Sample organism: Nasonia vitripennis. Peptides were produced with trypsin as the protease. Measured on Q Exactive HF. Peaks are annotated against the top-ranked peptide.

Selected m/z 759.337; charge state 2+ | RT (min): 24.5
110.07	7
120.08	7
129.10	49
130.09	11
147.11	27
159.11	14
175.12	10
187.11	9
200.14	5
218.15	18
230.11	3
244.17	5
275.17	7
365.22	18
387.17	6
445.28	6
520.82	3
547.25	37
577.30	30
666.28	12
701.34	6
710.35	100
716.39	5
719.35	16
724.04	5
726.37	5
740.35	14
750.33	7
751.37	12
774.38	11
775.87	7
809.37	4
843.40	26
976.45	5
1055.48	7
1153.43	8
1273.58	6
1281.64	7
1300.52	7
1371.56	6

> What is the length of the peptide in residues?
13 residues.

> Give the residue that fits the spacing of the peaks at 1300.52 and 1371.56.
Peak-to-peak difference 71.04; matches alanine (A), residue mass 71.04.

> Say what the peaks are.
147.11,y1
218.15,y2
365.22,y3
577.30,y5
666.28,y11 2+
187.11,b2
774.38,b7
1300.52,b11
1371.56,b12
129.10,y1-H2O
130.09,y1-NH3
200.14,y2-H2O
843.40,b8-H3PO4
1055.48,b10-H3PO4
1273.58,b12-H3PO4
159.11,a2
710.35,precursor-H3PO4 2+
750.33,precursor-H2O 2+
230.11,int(TQ)
120.08,immonium F

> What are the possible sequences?
SVTQSRDS[Phospho]PDFAK, good

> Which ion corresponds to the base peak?
The peak at m/z 710.35 is precursor-H3PO4 2+: the whole peptide after loss of phosphoric acid.

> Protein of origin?
Uncharacterized protein (A0A7M7HCJ7), residues 185 to 197; number of other genes with the same peptide: 1.